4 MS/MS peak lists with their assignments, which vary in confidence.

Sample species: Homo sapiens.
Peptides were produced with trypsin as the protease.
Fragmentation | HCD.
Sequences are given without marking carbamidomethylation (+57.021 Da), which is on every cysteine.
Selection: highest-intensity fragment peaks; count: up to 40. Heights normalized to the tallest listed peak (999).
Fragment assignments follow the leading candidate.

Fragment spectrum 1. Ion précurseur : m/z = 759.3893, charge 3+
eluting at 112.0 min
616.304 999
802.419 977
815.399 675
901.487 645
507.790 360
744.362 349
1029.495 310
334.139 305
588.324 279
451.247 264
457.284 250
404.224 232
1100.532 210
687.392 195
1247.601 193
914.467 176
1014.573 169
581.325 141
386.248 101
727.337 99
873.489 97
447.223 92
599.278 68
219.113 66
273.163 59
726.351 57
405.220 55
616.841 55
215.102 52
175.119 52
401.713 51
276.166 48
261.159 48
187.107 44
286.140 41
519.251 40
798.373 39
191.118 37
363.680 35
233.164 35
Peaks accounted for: 175.119 [y(1) +R], 276.166 [y(2) +T], 404.224 [y(3) +Q], 519.251 [y(4) +D], 616.304 [y(5) +P], 744.362 [y(6) +Q], 815.399 [y(7) +A], 914.467 [y(8) +V], 1029.495 [y(9) +D], 1100.532 [y(10) +A], 1247.601 [y(11) +F], 599.278 [y(5)-NH3], 726.351 [y(6)-H2O], 727.337 [y(6)-NH3], 363.680 [y(6)-H2O++], 798.373 [y(7)-NH3], 187.107 [internal-VD-CO], 191.118 [internal-FA-CO], 215.102 [internal-VD], 219.113 [internal-FA], 233.164 [internal-IF-CO], 261.159 [internal-IF], 286.140 [internal-ADV], 334.139 [internal-FAD], 447.223 [internal-IFAD]
Suggested sequence: [Carbamyl]-MLIAMVDVIFADVAQPDQTR (99%)
Modified residues: carbamylation on the N-terminus
Mass error: +5.3 ppm
Species: Homo sapiens

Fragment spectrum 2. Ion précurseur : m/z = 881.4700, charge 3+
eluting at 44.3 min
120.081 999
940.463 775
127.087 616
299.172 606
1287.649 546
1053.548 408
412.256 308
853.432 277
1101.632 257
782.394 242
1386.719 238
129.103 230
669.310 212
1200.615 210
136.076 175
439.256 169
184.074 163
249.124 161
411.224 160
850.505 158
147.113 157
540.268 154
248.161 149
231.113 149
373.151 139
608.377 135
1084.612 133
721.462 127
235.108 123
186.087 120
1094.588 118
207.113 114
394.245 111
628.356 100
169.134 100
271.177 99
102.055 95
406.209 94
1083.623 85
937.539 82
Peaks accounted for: 147.113 [y(1) +K], 248.161 [y(2) +T], 411.224 [y(3) +Y], 540.268 [y(4) +E], 669.310 [y(5) +E], 782.394 [y(6) +L], 853.432 [y(7) +A], 940.463 [y(8) +S], 1053.548 [y(9) +L], 1200.615 [y(10) +F], 1287.649 [y(11) +S], 1386.719 [y(12) +V], 129.103 [y(1)-H2O], 207.113 [internal-SF-CO], 235.108 [internal-SF], 439.256 [internal-PVLE], 102.055 [E immonium], 120.081 [F immonium], 136.076 [Y immonium]
Suggested sequence: [Carbamyl]-Q[Deamidated]GLLPVLESFKVSFLSALEEYTK (65%); or [Carbamyl]-QGLLPVLESFKVSFLSALEEYTK at M+1 (30%)
A deamidated peptide is hard to tell from a heavier isotope of the unmodified one.
Species: Homo sapiens

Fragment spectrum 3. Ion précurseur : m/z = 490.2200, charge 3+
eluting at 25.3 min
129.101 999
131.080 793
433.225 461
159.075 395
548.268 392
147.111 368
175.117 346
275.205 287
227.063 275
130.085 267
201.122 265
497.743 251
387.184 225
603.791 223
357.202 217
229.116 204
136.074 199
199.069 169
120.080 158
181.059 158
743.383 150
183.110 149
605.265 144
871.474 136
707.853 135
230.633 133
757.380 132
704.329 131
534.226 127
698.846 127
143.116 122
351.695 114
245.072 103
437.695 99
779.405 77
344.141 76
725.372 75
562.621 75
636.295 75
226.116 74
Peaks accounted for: 175.117 [y(1) +R], 230.633 [y(3)++ +ER], 351.695 [y(5)++ +LE], 433.225 [y(6)++ +Y], 497.743 [y(7)++ +E], 548.268 [y(8)++ +T], 245.072 [b(2) +ED], 603.791 [y(9)-H2O++], 227.063 [b(2)-H2O], 136.074 [Y immonium]
Suggested sequence: EDQ[Deamidated]TEYLEERR (65%); or EDQTEYLEERR at M+1 (30%)
A deamidated peptide is hard to tell from a heavier isotope of the unmodified one.

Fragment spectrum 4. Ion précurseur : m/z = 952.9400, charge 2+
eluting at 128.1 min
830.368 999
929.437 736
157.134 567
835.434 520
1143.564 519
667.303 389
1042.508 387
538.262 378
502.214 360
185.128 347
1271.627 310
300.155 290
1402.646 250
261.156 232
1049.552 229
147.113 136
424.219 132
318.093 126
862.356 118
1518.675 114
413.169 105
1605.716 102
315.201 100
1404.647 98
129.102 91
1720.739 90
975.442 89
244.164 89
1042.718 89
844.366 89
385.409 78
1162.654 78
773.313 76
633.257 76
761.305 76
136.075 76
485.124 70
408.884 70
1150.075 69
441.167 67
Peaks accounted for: 147.113 [y(1) +K], 261.156 [y(2) +N], 424.219 [y(3) +Y], 538.262 [y(4) +N], 667.303 [y(5) +E], 830.368 [y(6) +Y], 929.437 [y(7) +V], 1042.508 [y(8) +L], 1143.564 [y(9) +T], 1271.627 [y(10) +Q], 185.128 [b(2) +AL], 300.155 [b(3) +D], 502.214 [b(5) +SD], 633.257 [b(6) +M], 761.305 [b(7) +Q], 862.356 [b(8) +T], 975.442 [b(9) +L], 129.102 [y(1)-H2O], 157.134 [a(2)], 318.093 [internal-DSD], 136.075 [Y immonium]
Suggested sequence: ALDSDMQTLVYENYNK at M+1 (90%)
Modified residues: none
Species: Homo sapiens